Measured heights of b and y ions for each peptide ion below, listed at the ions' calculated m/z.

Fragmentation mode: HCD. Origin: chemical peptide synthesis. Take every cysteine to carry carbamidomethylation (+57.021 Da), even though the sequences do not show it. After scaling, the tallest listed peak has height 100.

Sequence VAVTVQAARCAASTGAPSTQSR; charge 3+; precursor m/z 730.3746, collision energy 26
(171.1128, 14) <b2+> / (175.1190, 12) <y1+> / (270.1812, 13) <b3+> / (338.1747, 30) <y6++> / (371.2289, 11) <b4+> / (470.2973, 10) <b5+> /
(528.7845, 28) <b10++> / (564.3032, 29) <b11++> / (578.2892, 11) <y5+> / (599.8217, 20) <b12++> / (643.3377, 15) <b13++> / (675.3420, 100) <y6+> /
(725.3468, 19) <y14++> / (746.3792, 21) <y7+> / (803.4006, 56) <y8+> / (860.4132, 32) <y17++> / (904.4483, 17) <y9+> / (960.4713, 30) <y19++> /
(964.4863, 23) <b20++> / (991.4803, 30) <y10+> / (1010.0054, 14) <y20++> / (1198.6361, 19) <b12+>

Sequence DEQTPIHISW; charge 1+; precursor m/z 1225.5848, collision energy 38
(205.0972, 11) <y1+> / (245.0768, 60) <b2+> / (292.1292, 18) <y2+> / (373.1354, 79) <b3+> / (474.1831, 100) <b4+> / (542.2722, 33) <y4+> /
(571.2358, 40) <b5+> / (684.3199, 21) <b6+> / (821.3788, 54) <b7+> / (934.4629, 11) <b8+>

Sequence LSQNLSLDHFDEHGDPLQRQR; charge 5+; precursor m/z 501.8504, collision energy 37
(175.1190, 7) <y1+> / (201.1234, 13) <b2+> / (234.1453, 35) <y5+++> / (369.5320, 4) <y9+++> / (399.2407, 100) <y6++> / (485.2649, 8) <y8++> /
(545.5976, 9) <y13+++> / (553.7943, 7) <y9++> / (556.3090, 2) <b5+> / (583.9399, 4) <y14+++> / (618.3156, 9) <y10++> / (650.6453, 7) <y16+++> /
(675.8291, 8) <y11++> / (688.3400, 2) <y17+++> / (749.3633, 11) <y12++> / (797.4741, 14) <y6+> / (817.8928, 7) <y13++> / (875.4062, 4) <y14++> /
(975.4643, 4) <y16++>

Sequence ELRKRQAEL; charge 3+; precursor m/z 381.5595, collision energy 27
(132.1019, 25) <y1+> / (243.1339, 6) <b2+> / (406.2485, 4) <b6++> / (441.7670, 24) <b7++> / (450.7723, 9) <y7++> / (506.2883, 100) <b8++>

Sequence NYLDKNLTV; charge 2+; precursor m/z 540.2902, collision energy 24
(118.0863, 14) <y1+> / (219.1339, 32) <y2+> / (278.1135, 52) <b2+> / (332.2180, 1) <y3+> / (374.6848, 1) <b6++> / (391.1976, 23) <b3+> /
(401.7371, 2) <y7++> / (431.2269, 5) <b7++> / (446.2609, 1) <y4+> / (481.7507, 25) <b8++> / (483.2687, 6) <y8++> / (506.2245, 4) <b4+> /
(574.3559, 6) <y5+> / (634.3195, 2) <b5+> / (689.3828, 44) <y6+> / (748.3624, 8) <b6+> / (802.4669, 100) <y7+> / (861.4465, 33) <b7+> /
(962.4942, 15) <b8+> / (965.5302, 2) <y8+>

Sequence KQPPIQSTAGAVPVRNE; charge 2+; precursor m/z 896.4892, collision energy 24
(257.1608, 3) <b2+> / (354.2136, 1) <b3+> / (418.2045, 1) <y3+> / (564.3504, 1) <b5+> / (614.3256, 6) <y5+> / (692.4090, 1) <b6+> /
(713.3940, 1) <y6+> / (719.8860, 1) <y14++> / (765.9412, 1) <b15++> / (768.4125, 100) <y15++> / (779.4410, 1) <b7+> / (784.4312, 1) <y7+> /
(822.9626, 1) <b16++> / (832.4418, 4) <y16++> / (841.4526, 1) <y8+> / (912.4897, 1) <y9+> / (951.5258, 1) <b9+> / (1013.5374, 1) <y10+> /
(1079.5844, 1) <b11+> / (1100.5695, 1) <y11+> / (1178.6528, 2) <b12+> / (1228.6281, 1) <y12+> / (1438.7649, 1) <y14+> / (1535.8176, 1) <y15+>